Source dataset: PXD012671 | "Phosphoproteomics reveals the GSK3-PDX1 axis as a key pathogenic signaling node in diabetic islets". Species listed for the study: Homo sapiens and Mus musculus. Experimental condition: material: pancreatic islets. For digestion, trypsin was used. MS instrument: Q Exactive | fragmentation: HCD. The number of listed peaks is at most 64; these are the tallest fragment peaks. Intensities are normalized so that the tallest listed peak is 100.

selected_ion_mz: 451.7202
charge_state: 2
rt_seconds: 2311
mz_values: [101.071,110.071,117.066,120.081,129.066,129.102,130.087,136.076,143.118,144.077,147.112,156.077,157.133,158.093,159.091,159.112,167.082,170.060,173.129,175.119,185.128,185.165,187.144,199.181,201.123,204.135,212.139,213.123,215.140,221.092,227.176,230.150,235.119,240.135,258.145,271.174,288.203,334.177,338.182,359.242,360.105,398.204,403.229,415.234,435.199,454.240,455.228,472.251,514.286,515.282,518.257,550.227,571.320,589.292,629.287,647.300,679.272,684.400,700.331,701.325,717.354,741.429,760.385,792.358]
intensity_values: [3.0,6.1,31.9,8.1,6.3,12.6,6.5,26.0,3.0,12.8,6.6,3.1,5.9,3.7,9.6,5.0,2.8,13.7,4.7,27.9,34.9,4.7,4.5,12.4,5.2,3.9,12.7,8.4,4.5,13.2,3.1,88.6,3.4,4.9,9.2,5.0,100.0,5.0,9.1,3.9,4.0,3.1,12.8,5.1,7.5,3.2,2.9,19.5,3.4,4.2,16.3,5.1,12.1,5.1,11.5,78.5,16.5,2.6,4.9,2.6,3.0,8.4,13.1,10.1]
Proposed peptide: QQNEDLR
Reliability: 70%
Measured neutral mass: 901.426 Da
Fragment assignments:
- 101.071: a1+
- 158.093: y1-NH3+
- 175.119: y1+
- 271.174: y2-NH3+
- 288.203: y2+
- 403.229: y3+
- 629.287: y5-NH3+